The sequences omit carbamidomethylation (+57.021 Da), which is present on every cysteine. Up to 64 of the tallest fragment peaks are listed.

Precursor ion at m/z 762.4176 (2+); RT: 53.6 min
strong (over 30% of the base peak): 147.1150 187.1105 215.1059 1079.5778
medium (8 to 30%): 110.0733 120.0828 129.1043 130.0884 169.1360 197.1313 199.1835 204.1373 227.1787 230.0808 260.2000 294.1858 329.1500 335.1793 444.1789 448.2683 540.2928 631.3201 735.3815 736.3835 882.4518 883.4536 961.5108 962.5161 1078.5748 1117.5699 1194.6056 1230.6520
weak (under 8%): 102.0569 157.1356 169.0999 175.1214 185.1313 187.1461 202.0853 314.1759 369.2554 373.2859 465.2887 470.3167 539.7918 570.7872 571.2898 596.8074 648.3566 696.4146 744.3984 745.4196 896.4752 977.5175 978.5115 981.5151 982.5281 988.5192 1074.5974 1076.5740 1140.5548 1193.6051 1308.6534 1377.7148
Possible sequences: {"RLSIPEYEELFK": "99%"}
Modifications: none
Chemical formula: C71H110N16O21
Calculated monoisotopic mass: 1522.8031 Da
Precursor error: +11.5 ppm
Intensity explained: 18%
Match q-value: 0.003
Source protein: Hydroxymethylglutaryl-CoA synthase (mvaS, A0A1D2L756)
Measured neutral mass: 1522.821 Da
Identified fragments:
- imm(E), 102.0569
- imm(F), 120.0828
- y1-H2O+, 129.1043
- y1-NH3+, 130.0884
- y1+, 147.1150
- y2+, 294.1858
- b4+, 470.3167
- b6+, 696.4146
- b8+, 988.5192
- b9+, 1117.5699
- b10+, 1230.6520
- b11+, 1377.7148
Probably mixed in: DVNDPVFSAEIMGK, charge 2, m/z 761.38; its peaks: y2+ 204.1373, b2+ 215.1059, b3+ 329.1500, y3+ 335.1793, b4+ 444.1789, y4+ 448.2683, y7+ 735.3815, y8+ 882.4518, y10+ 1078.5748, y11+ 1193.6051

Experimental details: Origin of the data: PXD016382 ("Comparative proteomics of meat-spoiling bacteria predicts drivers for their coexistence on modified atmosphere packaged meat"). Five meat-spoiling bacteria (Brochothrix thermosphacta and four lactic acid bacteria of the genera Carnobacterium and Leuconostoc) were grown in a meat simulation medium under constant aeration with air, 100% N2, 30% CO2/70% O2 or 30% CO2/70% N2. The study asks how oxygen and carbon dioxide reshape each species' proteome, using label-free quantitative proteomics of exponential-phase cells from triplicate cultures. Experimental condition: material: bacterial cells; medium: meat simulation medium; time: exponential growth phase. The digest was prepared with trypsin. MS2 spectra: HCD, acquired on Q Exactive HF-X.